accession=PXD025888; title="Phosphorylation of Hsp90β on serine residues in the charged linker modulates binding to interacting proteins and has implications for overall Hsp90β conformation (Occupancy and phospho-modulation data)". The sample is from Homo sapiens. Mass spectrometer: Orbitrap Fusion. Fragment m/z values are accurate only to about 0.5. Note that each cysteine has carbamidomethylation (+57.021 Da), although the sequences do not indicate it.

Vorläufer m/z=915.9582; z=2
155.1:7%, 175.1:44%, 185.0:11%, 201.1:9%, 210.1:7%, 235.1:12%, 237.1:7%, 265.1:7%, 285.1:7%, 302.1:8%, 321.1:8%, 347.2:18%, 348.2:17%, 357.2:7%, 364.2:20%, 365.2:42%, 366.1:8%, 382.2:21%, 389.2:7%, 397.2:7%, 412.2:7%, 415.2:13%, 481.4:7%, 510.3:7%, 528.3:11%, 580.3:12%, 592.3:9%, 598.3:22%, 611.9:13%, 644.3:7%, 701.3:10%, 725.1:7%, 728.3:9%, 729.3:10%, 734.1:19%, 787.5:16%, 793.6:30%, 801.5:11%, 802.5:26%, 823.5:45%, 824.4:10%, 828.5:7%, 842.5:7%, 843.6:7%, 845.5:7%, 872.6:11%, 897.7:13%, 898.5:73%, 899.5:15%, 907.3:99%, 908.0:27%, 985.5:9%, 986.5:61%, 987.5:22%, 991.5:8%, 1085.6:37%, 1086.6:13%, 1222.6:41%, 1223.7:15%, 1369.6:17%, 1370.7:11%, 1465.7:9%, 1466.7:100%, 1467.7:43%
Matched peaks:
y1 185.0
b2-H2O 210.1
b3-H2O 347.2
b3 365.2
b3+i 366.1
y7²⁺ 412.2
y5-H2O 580.3
b5-NH3 592.3
y5 598.3
y10²⁺ 611.9
b6-H2O 728.3
b6-NH3 729.3
y12²⁺ 734.1
y13²⁺ 802.5
y7 823.5
y7+i 824.4
b7-NH3 828.5
b7 845.5
precursor-H2O²⁺ 907.3
y8 986.5
y8+i 987.5
b8-NH3 991.5
y9 1085.6
y9+i 1086.6
y10 1222.6
y10+i 1223.7
y11 1369.6
y11+i 1370.7
y12 1466.7
y12+i 1467.7
Likeliest peptide: QVHPFHVYPQPGMQR(+10)
Conf.: confident, 99%
Modifications: a heavy SILAC label on R15; Precursor mass error: -0.3 ppm; Share of listed intensity explained: 61%; Source protein: BAG family molecular chaperone regulator 3 (BAG3, O95817); Location: 107-121; Observed mass: 1829.902 Da